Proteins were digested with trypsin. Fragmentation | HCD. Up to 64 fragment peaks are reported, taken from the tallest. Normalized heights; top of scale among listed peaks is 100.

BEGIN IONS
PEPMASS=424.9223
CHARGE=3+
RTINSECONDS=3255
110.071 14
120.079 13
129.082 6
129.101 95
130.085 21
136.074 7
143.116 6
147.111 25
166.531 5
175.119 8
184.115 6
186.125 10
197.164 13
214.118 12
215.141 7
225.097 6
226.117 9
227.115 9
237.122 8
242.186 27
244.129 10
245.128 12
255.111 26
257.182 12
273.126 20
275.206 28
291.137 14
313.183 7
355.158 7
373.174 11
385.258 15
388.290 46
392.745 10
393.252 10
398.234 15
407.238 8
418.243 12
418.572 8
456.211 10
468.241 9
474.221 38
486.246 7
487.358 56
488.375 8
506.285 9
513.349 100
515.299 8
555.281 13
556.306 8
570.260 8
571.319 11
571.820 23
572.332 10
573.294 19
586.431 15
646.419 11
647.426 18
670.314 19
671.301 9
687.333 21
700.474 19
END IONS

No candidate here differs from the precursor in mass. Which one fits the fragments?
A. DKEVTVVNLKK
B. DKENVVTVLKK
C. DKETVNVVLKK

C (DKETVNVVLKK). The b and y ions that match come to 7 for A, 6 for B and 11 for C.

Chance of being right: 0.99
Peak identities: 147.111 is y1; 275.206 is y2; 388.290 is y3; 487.358 is y4; 586.431 is y5; 700.474 is y6; 244.129 is b2; 373.174 is b3; 474.221 is b4; 573.294 is b5; 687.333 is b6; 129.101 is y1-H2O; 130.085 is y1-NH3; 226.117 is b2-H2O; 355.158 is b3-H2O; 456.211 is b4-H2O; 555.281 is b5-H2O; 670.314 is b6-NH3